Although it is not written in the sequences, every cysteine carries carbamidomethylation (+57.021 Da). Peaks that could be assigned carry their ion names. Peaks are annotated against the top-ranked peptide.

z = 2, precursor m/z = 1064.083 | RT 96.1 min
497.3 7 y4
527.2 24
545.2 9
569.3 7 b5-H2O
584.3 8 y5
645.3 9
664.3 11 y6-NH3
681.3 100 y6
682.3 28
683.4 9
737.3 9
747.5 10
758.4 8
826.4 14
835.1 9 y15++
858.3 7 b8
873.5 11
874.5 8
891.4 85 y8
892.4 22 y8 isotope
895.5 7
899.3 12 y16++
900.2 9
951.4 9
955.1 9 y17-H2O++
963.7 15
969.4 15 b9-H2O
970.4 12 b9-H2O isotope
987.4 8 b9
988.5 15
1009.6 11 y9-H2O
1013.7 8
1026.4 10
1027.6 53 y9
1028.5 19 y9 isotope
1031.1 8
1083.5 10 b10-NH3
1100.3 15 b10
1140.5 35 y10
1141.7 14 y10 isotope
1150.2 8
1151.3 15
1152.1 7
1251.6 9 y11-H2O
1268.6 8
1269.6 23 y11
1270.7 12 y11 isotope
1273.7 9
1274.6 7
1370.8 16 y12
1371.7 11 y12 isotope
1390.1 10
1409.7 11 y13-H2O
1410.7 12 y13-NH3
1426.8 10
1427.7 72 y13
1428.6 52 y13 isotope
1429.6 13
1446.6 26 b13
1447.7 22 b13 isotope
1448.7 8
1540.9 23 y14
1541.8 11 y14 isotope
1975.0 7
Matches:
* SIEEQLGTEIK[Label:13C(6)15N(2)]PIPSNIDK[Label:13C(6)15N(2)] (99%)
Calculated monoisotopic mass: 2126.1442 Da; Matched intensity: 70%; Species: Homo sapiens; Order not fixed by the main ion series: S1-E3, P12-I13, N16-K19

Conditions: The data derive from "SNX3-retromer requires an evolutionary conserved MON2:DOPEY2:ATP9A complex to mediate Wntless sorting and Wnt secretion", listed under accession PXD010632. Taxonomy: Homo sapiens. Sample conditions: strain: RPE-1; material: cell lysate; extract: GFP nanotrap immunoprecipitation; silac channels: GFP (light), GFP-SNX3 (medium), GFP-SNX12 (heavy). The protease used was trypsin. The peptide ions were fragmented by CID; the mass spectrometer was LTQ Orbitrap Velos. Expect fragment mass errors of up to 0.5 m/z.